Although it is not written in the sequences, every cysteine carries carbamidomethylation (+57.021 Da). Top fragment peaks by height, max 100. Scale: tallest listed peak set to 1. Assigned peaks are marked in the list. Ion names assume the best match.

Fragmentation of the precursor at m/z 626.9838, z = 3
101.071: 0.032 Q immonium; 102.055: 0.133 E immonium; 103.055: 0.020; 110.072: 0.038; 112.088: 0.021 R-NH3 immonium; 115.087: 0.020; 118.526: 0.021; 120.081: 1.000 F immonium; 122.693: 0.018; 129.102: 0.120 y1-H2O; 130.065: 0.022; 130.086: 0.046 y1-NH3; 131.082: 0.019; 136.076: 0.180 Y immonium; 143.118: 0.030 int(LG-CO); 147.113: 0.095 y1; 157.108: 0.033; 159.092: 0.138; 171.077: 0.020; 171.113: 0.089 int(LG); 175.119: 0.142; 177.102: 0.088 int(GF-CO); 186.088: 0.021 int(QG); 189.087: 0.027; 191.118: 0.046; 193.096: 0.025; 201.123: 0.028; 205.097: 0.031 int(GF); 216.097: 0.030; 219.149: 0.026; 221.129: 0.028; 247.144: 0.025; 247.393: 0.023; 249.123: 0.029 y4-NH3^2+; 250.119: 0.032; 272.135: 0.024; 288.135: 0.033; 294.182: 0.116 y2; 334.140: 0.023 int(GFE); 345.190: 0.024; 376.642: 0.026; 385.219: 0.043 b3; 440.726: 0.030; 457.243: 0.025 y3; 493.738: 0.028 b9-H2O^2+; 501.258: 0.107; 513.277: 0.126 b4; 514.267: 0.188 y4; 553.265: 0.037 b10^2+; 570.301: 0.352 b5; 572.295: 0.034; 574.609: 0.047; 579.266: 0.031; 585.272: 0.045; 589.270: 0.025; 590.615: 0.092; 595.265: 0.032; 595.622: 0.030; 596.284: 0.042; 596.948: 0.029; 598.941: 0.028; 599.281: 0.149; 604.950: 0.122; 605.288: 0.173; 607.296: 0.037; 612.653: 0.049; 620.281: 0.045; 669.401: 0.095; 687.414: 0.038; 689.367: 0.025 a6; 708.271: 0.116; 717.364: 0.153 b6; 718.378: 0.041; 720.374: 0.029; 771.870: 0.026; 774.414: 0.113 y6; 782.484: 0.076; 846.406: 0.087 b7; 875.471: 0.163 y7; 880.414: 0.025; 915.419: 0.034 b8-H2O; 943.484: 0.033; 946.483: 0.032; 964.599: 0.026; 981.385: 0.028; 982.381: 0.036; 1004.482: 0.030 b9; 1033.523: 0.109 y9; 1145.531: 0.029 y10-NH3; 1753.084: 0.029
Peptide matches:
1. REVQGFESATFLGYFK (0.99)
Modified residues: none; Monoisotopic mass: 1877.9312 Da; Intensity explained: 57%; Specificity: one end was not made by the enzyme

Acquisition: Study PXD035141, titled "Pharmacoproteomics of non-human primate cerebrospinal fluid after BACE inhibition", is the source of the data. Species of origin: Macaca mulatta. CSF (50 µL) digested with LysC and trypsin by FASP, desalted on C18 STAGE tips. 1 µg peptides on EASY-nLC 1000, 50 cm C18 column, 270 min gradient, Q Exactive, top 10 fragmentation, label-free quantification. Recorded for this sample: material: cerebrospinal fluid. Proteins were proteolysed with trypsin. Note that the data were acquired on Q Exactive with HCD fragmentation.